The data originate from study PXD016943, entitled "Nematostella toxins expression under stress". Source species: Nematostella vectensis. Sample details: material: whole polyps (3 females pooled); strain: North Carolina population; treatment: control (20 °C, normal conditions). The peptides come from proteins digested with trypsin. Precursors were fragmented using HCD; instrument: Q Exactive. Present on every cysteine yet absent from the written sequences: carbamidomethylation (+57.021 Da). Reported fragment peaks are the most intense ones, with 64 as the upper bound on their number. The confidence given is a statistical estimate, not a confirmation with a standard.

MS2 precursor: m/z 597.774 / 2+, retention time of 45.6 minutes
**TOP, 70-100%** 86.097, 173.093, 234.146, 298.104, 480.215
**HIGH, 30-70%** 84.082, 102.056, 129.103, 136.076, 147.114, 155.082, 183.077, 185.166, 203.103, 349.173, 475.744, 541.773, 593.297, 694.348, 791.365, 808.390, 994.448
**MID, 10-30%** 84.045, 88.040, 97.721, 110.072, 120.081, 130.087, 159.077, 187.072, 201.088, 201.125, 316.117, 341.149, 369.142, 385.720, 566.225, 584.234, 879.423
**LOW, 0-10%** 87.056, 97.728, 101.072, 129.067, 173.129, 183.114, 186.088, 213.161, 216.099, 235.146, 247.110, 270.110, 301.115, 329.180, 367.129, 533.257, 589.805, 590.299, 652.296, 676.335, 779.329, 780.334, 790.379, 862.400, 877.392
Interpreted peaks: 84.045 imm(E-18) | 84.082 imm(K-17) | 86.097 imm(L/I) | 87.056 imm(N) | 88.040 imm(D) | 102.056 a(1) | 129.103 y(1)-18 | 130.087 y(1)-17 | 147.114 y(1) | 159.077 internal AD-28 | 173.093 a(2) | 183.077 b(2)-18 | 186.088 internal AN | 187.072 internal AD | 201.088 b(2) | 216.099 internal NT | 234.146 y(2) | 298.104 b(3)-18 | 301.115 internal DAN | 316.117 b(3) | 349.173 y(3) | 369.142 b(4)-18 | 480.215 y(4) | 584.234 b(6)-18 | 593.297 y(5) | 676.335 y(6)-18 | 694.348 y(6) | 790.379 y(7)-18 | 791.365 y(7)-17 | 808.390 y(7) | 862.400 y(8)-17 | 879.423 y(8) | 994.448 y(9)
First choice: EADANTLMDSK, 99%
Mods: none
Theoretical neutral mass: 1193.5234 Da
Bonds covered: 9 of 10
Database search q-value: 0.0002
Source protein: MSP domain-containing protein (NEMVEDRAFT_v1g111113, A7SAN7)
Location: 108-118
Organism: Nematostella vectensis
Measured neutral mass: 1193.533 Da
Order not shown by the fragments: E1-A2